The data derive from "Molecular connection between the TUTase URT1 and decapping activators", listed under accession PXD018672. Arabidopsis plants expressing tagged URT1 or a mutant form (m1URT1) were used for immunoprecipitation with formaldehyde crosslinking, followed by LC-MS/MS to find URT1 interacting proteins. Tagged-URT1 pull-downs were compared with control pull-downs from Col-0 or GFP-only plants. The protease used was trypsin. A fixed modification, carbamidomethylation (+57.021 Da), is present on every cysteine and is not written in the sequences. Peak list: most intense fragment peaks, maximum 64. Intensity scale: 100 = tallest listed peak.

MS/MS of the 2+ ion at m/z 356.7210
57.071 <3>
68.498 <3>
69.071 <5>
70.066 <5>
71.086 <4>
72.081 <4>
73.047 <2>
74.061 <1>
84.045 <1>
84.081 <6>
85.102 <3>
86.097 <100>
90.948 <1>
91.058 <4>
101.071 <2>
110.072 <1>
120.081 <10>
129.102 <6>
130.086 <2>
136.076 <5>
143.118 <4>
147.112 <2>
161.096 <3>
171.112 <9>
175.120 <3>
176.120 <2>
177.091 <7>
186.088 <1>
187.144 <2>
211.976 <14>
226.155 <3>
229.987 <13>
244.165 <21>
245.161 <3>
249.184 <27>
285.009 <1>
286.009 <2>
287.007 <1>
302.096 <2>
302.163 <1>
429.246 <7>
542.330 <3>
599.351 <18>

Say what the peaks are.
y1 (147.112) | y2 (244.165) | y4 (429.246) | y5 (542.330) | y6 (599.351) | b2 (171.112) | y1-H2O (129.102) | y1-NH3 (130.086) | y2-H2O (226.155) | a2 (143.118) | int. GQ (186.088) | imm(P) (70.066) | imm(Q-NH3) (84.045) | imm(K-NH3) (84.081) | imm(L/I) (86.097) | imm(Q) (101.071)

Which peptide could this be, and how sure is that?
IGIGQPK
P(correct): 0.99

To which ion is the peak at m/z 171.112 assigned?
m/z 171.112 corresponds to b2, i.e. the first 2 residues (IG), charge 1+.

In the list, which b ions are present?
b2.

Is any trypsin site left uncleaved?
None present.

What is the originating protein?
T-complex protein 1 subunit beta (CCT2, Q940P8), residues 219 to 225.